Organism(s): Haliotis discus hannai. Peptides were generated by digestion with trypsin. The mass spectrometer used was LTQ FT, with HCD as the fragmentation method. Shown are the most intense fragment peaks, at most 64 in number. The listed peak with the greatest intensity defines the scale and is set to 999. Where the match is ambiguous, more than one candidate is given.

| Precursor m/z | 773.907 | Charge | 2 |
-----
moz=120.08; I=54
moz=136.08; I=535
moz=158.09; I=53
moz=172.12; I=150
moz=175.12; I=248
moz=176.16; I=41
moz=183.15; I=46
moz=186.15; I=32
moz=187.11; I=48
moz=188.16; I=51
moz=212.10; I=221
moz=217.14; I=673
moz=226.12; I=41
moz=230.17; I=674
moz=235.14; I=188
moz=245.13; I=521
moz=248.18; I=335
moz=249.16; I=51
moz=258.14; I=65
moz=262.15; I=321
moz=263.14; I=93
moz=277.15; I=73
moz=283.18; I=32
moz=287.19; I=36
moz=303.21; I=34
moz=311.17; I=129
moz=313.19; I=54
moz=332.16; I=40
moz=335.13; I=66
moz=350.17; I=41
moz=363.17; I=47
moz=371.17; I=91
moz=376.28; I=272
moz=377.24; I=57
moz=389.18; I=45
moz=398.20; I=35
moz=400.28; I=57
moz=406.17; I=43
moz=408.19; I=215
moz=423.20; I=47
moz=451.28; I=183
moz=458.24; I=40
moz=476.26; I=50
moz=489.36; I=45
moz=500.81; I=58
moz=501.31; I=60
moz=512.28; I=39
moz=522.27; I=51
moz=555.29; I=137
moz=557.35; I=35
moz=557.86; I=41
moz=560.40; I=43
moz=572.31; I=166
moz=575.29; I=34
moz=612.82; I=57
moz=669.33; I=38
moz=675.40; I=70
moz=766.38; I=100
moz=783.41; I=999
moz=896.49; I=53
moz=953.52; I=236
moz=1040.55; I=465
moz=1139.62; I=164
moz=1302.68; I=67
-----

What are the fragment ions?
136.08: immonium Y, 158.09: y1-17, 175.12: y1, 187.11: int(VS), 212.10: int(PN), 217.14: a2, 235.14: int(YV-28), 245.13: b2, 249.16: int(LY-28), 258.14: int(SGI), 262.15: y2, 263.14: int(YV), 277.15: int(LY), 311.17: int(PNV), 332.16: int(YVS-18), 350.17: int(YVS), 398.20: int(PNVS), 408.19: b3, 423.20: int(PNPN), 458.24: y4-17, 522.27: int(PNPNV), 555.29: y5-17, 572.31: y5, 669.33: y6-17, 766.38: y7-17, 783.41: y7, 896.49: y8, 953.52: y9, 1040.55: y10, 1139.62: y11, 1302.68: y12

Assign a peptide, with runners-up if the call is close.
MLYVSGIPNPNVSR
Probability correct: 99%

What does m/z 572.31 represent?
m/z 572.31 is assigned as y5, that is, the last 5 residues (PNVSR), charge 1+.

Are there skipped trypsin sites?
Missed cleavages: none.

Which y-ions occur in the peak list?
y1, y2, y5, y7, y8, y9, y10, y11 and y12.